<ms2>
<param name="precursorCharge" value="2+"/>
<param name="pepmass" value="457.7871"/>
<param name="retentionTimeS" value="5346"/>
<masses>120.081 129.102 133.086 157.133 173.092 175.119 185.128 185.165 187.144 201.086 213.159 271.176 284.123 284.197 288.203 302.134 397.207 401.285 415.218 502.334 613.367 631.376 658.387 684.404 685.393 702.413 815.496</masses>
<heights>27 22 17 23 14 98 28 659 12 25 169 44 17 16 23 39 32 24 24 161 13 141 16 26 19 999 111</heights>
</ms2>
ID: VIAETIIR (0.99)
Modifications: none; Monoisotopic mass: 913.5597 Da; Precursor error: -0.0 ppm; Intensity explained: 95%; Bonds covered: 7 of 7; Termini: one end was not made by the enzyme
Interpreted peaks: int(IA-28) (157.133); int(AE-28) (173.092); y1 (175.119); int(IA) (185.128); a2 (185.165); int(AE) (201.086); b2 (213.159); y2-17 (271.176); int(AET-18) (284.123); b3 (284.197); y2 (288.203); int(AET) (302.134); y3 (401.285); int(IAET) (415.218); y4 (502.334); y5-18 (613.367); y5 (631.376); y6-18 (684.404); y6-17 (685.393); y6 (702.413); y7 (815.496)

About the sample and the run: The proteins underwent trypsin digestion. Instrument of acquisition: Q Exactive HF.